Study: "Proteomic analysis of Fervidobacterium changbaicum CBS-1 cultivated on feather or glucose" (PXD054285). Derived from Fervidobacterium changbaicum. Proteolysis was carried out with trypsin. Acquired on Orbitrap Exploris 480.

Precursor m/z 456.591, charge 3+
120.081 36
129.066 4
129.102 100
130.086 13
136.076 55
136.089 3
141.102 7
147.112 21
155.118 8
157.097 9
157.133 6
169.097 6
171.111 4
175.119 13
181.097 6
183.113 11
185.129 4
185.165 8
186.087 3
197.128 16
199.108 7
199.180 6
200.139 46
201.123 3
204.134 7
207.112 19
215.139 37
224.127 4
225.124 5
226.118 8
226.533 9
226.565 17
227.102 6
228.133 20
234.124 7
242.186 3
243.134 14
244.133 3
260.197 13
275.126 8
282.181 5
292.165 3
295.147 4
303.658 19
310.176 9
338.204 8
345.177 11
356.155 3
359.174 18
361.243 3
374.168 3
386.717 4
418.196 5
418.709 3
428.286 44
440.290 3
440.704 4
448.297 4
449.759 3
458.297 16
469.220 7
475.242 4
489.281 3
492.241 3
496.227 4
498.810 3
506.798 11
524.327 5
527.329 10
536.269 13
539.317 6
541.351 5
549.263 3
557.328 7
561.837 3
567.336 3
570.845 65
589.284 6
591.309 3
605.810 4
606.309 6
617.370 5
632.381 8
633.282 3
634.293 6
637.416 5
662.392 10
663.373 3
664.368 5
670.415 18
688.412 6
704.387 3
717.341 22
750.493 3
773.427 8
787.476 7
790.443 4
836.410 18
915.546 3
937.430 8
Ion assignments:
* 120.081 = immonium F
* 129.102 = y1-18
* 130.086 = y1-17
* 136.076 = immonium Y
* 147.112 = y1
* 207.112 = a2
* 292.165 = y2-18
* 310.176 = y2
* 536.269 = y4
* 567.336 = y9(2+)
* 591.309 = b5
* 664.368 = y5
* 704.387 = b6
Call: SFKDLLKPEYK, probability 99%
Chemical formula: C65H102N14O18
Theoretical neutral mass: 1366.7497 Da
Backbone bonds with an ion: 6 of 10
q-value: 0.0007
From protein: Thiamine ABC transporter substrate-binding protein (CBS1_09250, A0ABX5QUD6)
Protein positions: 140-150
Residues the ladder does not order: S1-F2, K3-L5, P8-E9